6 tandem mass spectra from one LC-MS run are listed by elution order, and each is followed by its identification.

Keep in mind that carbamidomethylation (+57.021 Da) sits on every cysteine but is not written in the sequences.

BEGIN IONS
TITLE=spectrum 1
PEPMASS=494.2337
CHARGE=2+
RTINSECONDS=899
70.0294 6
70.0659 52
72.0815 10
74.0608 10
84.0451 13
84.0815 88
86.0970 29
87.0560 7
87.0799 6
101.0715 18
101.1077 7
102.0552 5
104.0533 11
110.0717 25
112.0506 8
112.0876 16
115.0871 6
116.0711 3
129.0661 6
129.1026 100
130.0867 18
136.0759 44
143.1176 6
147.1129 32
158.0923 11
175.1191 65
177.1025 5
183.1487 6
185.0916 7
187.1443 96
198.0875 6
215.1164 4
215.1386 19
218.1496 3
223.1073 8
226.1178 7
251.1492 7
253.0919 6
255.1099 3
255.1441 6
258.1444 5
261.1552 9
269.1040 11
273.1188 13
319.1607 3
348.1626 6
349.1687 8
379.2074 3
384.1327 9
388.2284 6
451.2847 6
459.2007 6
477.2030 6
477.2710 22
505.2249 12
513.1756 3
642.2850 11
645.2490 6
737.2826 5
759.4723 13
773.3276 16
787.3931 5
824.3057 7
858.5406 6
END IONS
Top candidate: TIMHDENK
Confidence: very strong
Fragment assignments:
ion	m/z
y1	147.1129
y2	261.1552
y4	505.2249
y5	642.2850
y6	773.3276
b2	215.1386
y1-H2O	129.1026
y1-NH3	130.0867
a1	74.0608
a2	187.1443
int(MHD)	384.1327
int(MHDE)	513.1756
imm(E-H2O)	84.0451
imm(K-NH3)	84.0815
imm(L/I)	86.0970
imm(N)	87.0560
imm(K)	101.1077
imm(E)	102.0552
imm(M)	104.0533
imm(H)	110.0717

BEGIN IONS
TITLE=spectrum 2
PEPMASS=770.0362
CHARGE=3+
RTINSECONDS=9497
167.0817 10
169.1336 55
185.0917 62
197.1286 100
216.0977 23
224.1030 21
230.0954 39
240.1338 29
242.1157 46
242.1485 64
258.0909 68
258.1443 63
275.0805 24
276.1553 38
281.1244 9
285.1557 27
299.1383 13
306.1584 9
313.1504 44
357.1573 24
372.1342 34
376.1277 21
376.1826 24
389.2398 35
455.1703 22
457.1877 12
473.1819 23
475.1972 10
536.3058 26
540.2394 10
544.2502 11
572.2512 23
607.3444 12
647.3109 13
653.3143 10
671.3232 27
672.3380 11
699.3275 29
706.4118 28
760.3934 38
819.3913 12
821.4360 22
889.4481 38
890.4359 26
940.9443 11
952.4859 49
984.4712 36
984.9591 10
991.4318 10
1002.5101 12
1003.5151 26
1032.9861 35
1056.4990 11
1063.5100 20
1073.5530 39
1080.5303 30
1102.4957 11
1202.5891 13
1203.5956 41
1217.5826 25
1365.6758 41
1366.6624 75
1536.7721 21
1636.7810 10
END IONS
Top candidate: VPCNTVFGSQHQMDVAFLEK isolated at M+1
Confidence: strong
Fragment assignments:
ion	m/z
y2	276.1553
y3	389.2398
y4	536.3058
y5	607.3444
y6	706.4118
y7	821.4360
y8	952.4859
y9	1080.5303
y10	1217.5826
y14	1636.7810
b2	197.1286
b3	357.1573
b5	572.2512
b6	671.3232
y2-H2O	258.1443
y9-NH3	1063.5100
b6-H2O	653.3143
a2	169.1336
int(PCN)	372.1342
int(CNT)	376.1277
int(PCNT)	473.1819
int(CNTV)	475.1972

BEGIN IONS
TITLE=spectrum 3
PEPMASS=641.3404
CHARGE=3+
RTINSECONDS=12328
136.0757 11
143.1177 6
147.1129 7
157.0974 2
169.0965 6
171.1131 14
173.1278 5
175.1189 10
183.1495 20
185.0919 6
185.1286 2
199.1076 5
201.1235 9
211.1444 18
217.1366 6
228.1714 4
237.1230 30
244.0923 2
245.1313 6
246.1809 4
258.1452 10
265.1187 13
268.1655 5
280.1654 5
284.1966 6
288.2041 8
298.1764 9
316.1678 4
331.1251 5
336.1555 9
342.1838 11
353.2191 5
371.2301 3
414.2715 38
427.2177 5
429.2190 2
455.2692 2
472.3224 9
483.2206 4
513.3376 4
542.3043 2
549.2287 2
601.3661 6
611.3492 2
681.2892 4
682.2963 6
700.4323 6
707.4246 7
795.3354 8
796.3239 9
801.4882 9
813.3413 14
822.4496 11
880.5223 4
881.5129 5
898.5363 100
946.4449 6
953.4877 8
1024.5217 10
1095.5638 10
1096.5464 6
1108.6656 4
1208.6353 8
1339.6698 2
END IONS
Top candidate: TYAFSENPLPTVEIAIR isolated at M+1
Confidence: strong
Fragment assignments:
ion	m/z
y1	175.1189
y2	288.2041
y4	472.3224
y5	601.3661
y6	700.4323
y7	801.4882
y8	898.5363
y10	1108.6656
b2	265.1187
b3	336.1555
b4	483.2206
b7	813.3413
y8-H2O	880.5223
y8-NH3	881.5129
b6-H2O	681.2892
b7-H2O	795.3354
b7-NH3	796.3239
a2	237.1230
int(PT-CO)	171.1131
int(TV-CO)	173.1278
int(PL-CO)	183.1495
int(IA)	185.1286
int(PT)	199.1076
int(TV)	201.1235
int(PL)	211.1444
int(EN)	244.0923
int(PTV-H2O)	280.1654
int(PTV)	298.1764
int(SEN)	331.1251
int(PTVE)	427.2177
imm(Y)	136.0757
b6-H2O isotope	682.2963

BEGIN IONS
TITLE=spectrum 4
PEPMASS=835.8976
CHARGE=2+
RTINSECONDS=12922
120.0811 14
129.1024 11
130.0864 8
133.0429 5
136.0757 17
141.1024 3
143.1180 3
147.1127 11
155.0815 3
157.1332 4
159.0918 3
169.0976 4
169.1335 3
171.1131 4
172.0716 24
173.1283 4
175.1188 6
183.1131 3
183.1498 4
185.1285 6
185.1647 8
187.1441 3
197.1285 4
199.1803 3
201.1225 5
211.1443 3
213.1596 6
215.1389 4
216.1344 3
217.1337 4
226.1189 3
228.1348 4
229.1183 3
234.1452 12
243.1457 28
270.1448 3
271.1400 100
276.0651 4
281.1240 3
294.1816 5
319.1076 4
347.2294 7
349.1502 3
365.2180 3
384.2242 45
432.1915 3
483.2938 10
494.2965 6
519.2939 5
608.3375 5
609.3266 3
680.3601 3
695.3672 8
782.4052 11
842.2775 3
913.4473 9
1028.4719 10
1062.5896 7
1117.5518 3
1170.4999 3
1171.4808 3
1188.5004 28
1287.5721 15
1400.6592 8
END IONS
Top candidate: [Carbamyl]-GAVLVCDMSSNFLSK
Confidence: very strong
Fragment assignments:
ion	m/z
y1	147.1127
y2	234.1452
y3	347.2294
y4	494.2965
y5	608.3375
y6	695.3672
y7	782.4052
y8	913.4473
y9	1028.4719
y10	1188.5004
y11	1287.5721
y12	1400.6592
b2	172.0716
b3	271.1400
b4	384.2242
b5	483.2938
y1-H2O	129.1024
y1-NH3	130.0864
y2-H2O	216.1344
y10-H2O	1170.4999
y10-NH3	1171.4808
a3	243.1457
int(AV-CO)	143.1180
int(AV)	171.1131
int(LS-CO)	173.1283
int(LS-H2O)	183.1131
int(VL-CO)	185.1647
int(LS)	201.1225
int(VL)	213.1596
int(CD)	276.0651
int(SNF)	349.1502
imm(F)	120.0811
imm(C(cam))	133.0429

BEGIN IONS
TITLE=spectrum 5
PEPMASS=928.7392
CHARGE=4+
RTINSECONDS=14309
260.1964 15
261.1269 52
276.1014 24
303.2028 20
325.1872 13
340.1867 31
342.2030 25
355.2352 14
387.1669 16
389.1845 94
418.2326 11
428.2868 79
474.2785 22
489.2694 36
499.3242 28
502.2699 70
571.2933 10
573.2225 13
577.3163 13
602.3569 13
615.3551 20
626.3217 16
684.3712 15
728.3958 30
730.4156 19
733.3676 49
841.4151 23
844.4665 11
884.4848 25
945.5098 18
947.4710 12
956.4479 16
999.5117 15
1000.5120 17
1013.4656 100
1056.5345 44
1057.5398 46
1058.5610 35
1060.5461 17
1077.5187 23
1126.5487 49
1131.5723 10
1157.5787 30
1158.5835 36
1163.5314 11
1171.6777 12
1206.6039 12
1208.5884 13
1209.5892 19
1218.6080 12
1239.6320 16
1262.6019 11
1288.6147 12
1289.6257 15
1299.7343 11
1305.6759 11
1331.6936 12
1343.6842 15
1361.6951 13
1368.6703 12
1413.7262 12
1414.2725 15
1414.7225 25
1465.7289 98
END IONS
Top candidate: IM[Oxidation]QLISIAPENLQHDIITSLPEILGDSQHADVGK
Confidence: strong
Fragment assignments:
ion	m/z
y3	303.2028
y4	418.2326
y5	489.2694
y6	626.3217
y8	841.4151
y9	956.4479
y10	1013.4656
y11	1126.5487
y12	1239.6320
y13	1368.6703
y14	1465.7289
y14++	733.3676
y26++	1413.7262
b2	261.1269
b3	389.1845
b4	502.2699
b5	615.3551
b3-CH4SO	325.1872
b6-H2O	684.3712
b19-H2O++	1058.5610
a4	474.2785
int(M[Oxidation]Q)	276.1014
int(LPE)	340.1867
int(DII)	342.2030
int(QLI)	355.2352

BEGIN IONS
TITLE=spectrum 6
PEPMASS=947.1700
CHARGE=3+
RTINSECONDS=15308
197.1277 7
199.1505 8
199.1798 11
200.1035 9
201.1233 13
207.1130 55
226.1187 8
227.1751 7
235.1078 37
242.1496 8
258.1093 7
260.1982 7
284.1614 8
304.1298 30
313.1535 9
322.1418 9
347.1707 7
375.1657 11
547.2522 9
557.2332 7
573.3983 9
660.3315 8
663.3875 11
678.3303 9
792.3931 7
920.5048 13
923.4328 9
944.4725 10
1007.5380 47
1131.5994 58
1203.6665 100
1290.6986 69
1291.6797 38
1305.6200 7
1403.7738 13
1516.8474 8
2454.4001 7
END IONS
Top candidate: SFSATALNMLESALLSPVSSMESLLLK
Confidence: strong
Fragment assignments:
ion	m/z
y2	260.1982
y5	573.3983
y8	920.5048
y9	1007.5380
y11	1203.6665
y12	1290.6986
y13	1403.7738
y14	1516.8474
b2	235.1078
b3	322.1418
b8	792.3931
b9	923.4328
b3-H2O	304.1298
b4-H2O	375.1657
b6-H2O	547.2522
b7-H2O	660.3315
b13-H2O	1305.6200
a2	207.1130
int(PV)	197.1277
int(LL-CO)	199.1798
int(LS)	201.1233
int(LL)	227.1751
int(SPV)	284.1614

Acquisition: Organism(s): Homo sapiens. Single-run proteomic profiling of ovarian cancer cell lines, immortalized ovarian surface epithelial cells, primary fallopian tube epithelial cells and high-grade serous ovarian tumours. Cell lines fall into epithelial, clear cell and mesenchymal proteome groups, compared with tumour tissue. Sample conditions: material: cell line; strain: JHOS4. The proteins had been digested by trypsin. Acquired with HCD fragmentation.